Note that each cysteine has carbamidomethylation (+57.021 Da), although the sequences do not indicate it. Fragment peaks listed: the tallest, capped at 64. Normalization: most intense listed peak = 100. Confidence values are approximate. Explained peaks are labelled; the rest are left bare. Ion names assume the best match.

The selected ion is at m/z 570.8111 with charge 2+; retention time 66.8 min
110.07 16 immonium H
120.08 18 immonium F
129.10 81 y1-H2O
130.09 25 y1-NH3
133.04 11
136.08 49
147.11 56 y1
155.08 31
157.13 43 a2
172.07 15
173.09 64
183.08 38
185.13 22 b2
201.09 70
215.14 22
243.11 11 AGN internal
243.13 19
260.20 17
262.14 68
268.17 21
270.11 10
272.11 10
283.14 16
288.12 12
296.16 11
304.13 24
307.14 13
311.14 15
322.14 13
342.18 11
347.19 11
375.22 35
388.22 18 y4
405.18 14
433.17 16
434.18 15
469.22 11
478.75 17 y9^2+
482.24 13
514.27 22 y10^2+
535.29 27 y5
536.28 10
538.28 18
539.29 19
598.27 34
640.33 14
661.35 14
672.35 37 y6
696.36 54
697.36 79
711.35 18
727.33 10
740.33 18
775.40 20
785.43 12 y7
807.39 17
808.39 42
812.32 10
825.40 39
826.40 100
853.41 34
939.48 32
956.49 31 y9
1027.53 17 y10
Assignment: LAGNLHFSGPK
Conf.: 99%
Monoisotopic mass: 1139.6087 Da
Explained intensity: 26%
Backbone bonds with an ion: 7 of 10
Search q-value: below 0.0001
Protein: AHNAK nucleoprotein (Ahnak, E9Q616)
Residues: 5386-5396
Observed mass: 1139.608 Da
Residues the ladder does not order: G3-N4, S8-P10
Probably mixed in: EAIEGTYIDK/2 at m/z 569.78, with 201.09 b2; 262.14 y2; 375.22 y3; 538.28 y4; 696.36 y6; 825.40 y7

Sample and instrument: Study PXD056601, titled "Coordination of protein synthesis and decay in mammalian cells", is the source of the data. Material from Mus musculus was analysed. The digesting enzyme was trypsin. For these measurements the instrument was Orbitrap Exploris 480 and fragmentation was done by HCD.